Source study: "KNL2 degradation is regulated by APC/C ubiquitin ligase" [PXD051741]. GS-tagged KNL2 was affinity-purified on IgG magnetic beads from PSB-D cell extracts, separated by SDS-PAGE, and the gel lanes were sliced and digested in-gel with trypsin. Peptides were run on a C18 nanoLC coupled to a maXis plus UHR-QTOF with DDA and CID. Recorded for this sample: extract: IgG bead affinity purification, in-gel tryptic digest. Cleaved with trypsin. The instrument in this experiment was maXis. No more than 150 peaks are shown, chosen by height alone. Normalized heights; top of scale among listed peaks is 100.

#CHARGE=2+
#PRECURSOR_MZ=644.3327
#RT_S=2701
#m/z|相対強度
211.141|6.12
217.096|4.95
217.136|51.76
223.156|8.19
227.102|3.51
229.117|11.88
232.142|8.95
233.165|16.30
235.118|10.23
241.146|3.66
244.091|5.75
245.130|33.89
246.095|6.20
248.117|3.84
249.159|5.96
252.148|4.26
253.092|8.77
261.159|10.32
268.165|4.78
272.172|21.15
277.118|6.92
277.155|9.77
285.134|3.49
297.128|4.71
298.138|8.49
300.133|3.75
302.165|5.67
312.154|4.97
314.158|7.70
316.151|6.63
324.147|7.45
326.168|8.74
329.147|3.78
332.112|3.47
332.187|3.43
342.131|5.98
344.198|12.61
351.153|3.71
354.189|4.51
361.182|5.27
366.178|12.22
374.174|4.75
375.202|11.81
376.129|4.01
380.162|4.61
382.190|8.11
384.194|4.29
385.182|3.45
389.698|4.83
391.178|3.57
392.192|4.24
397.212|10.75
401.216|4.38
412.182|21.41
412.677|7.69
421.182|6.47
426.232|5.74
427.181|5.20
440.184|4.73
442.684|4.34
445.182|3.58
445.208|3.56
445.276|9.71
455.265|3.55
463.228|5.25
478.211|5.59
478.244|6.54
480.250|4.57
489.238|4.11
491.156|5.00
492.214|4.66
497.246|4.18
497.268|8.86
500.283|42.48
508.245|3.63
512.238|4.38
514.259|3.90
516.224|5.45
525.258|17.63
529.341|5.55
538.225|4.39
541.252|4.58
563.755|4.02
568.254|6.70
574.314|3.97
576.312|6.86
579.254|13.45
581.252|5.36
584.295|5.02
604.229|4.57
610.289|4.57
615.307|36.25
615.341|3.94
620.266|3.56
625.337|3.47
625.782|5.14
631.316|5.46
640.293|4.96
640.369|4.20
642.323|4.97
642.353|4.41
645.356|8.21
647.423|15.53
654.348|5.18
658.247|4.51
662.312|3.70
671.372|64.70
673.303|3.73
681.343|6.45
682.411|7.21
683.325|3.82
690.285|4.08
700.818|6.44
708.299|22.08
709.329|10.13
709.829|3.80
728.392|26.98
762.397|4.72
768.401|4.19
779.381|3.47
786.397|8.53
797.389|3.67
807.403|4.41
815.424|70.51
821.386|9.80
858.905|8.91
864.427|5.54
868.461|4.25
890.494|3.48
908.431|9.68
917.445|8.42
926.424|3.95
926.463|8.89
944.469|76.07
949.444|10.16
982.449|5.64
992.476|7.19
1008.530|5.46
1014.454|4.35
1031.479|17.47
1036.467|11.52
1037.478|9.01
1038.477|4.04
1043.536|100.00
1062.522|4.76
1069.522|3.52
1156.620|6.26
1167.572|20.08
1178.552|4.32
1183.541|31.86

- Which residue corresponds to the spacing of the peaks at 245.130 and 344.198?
  Subtraction gives 99.068, which matches the residue mass of valine (V) (99.068).

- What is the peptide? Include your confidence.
  MIVESLDVEPR
Confidence: 99%

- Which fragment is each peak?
  1043.536 -> y9, 944.469 -> y8, 815.424 -> y7, 217.136 -> a2, 500.283 -> y4, 615.307 -> y5, 245.130 -> b2, 728.392 -> y6, 272.172 -> y2, 344.198 -> b3, 926.463 -> y8-18, 298.138 -> int VES-18, 316.151 -> int VES, 1156.620 -> y10, 401.216 -> y3

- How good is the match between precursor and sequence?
  Taking 644.3343 as the calculated m/z, the error equals -2.5 ppm.

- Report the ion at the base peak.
  The peak at m/z 1043.536 is assigned to y9, which represents the last 9 residues (VESLDVEPR), charge 1+.

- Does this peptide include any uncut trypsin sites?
  Zero.